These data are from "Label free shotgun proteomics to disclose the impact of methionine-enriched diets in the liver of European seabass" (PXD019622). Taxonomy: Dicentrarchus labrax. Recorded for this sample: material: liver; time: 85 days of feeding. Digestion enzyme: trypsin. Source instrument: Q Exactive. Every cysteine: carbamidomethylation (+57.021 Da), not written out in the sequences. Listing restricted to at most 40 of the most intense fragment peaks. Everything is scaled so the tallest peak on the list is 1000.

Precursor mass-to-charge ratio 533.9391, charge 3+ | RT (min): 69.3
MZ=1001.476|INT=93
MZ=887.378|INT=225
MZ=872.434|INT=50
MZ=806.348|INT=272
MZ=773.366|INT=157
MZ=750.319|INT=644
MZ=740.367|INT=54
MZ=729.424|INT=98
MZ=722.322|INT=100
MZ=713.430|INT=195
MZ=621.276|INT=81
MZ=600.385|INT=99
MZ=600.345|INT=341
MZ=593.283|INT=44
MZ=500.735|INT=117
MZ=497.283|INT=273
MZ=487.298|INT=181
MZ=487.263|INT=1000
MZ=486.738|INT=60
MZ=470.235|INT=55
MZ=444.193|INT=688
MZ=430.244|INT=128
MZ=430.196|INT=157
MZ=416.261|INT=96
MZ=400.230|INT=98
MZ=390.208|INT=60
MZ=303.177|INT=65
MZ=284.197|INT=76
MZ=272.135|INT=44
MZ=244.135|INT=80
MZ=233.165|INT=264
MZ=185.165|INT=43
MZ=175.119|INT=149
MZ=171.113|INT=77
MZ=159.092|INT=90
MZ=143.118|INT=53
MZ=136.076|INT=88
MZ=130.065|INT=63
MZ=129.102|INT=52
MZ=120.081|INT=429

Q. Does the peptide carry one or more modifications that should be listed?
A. No modification to report.

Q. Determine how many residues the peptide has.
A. It has 13 residues.

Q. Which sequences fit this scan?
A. RDYWEHLLPASGR
Reliability: 0.99

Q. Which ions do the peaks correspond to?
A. Imm-Y (136.076), Imm-W (159.092), y1 (175.119), y5 2+ (244.135), b2 (272.135), y4 (390.208), b6 2+ (444.193), y5-NH3 (470.235), y5 (487.263), b7 2+ (500.735), a4 (593.283), y6 (600.345), b4 (621.276), y7 (713.430), a5 (722.322), b5 (750.319), b6 (887.378)

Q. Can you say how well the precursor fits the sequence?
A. The deviation from the calculated m/z of 533.9391 is +0.1 ppm.